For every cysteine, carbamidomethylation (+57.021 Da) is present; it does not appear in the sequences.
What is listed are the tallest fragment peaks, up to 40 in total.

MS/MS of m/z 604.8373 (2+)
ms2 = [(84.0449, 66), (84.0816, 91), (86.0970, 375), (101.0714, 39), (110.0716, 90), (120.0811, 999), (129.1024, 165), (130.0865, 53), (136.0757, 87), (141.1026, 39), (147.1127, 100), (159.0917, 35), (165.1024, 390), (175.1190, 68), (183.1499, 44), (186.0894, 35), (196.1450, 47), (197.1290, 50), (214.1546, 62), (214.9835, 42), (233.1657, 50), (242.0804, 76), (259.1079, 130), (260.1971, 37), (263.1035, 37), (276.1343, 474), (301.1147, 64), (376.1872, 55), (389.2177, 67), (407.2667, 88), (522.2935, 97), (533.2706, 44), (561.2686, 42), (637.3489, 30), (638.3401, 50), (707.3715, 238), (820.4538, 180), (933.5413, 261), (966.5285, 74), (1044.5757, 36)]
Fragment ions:
immonium Q-NH3 84.04
immonium K-NH3 84.08
immonium L/I 86.10
immonium Q 101.07
immonium F 120.08
y1-H2O+ 129.10
y1-NH3+ 130.09
y1+ 147.11
internal-GQ 186.09
b2-NH3+ 259.11
y2+ 260.20
internal-DF 263.10
b2+ 276.13
internal-GQD 301.11
internal-DFL 376.19
b3+ 389.22
y3+ 407.27
y4+ 522.29
y6+ 707.37
y7+ 820.45
y8+ 933.54
y9-NH3+ 1044.58
Shortlist: {"FQLLGQDFLK": 0.99}
Modified residues: none; Formula: C58H89N13O15; Calculated monoisotopic mass: 1207.6601 Da; Explained intensity: 74%; Organism: Trichuris suis

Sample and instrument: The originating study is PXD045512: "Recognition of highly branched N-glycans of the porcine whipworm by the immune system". Sample source (organism): Trichuris suis. The enzyme used for digestion was trypsin. Instrument of acquisition: Q Exactive.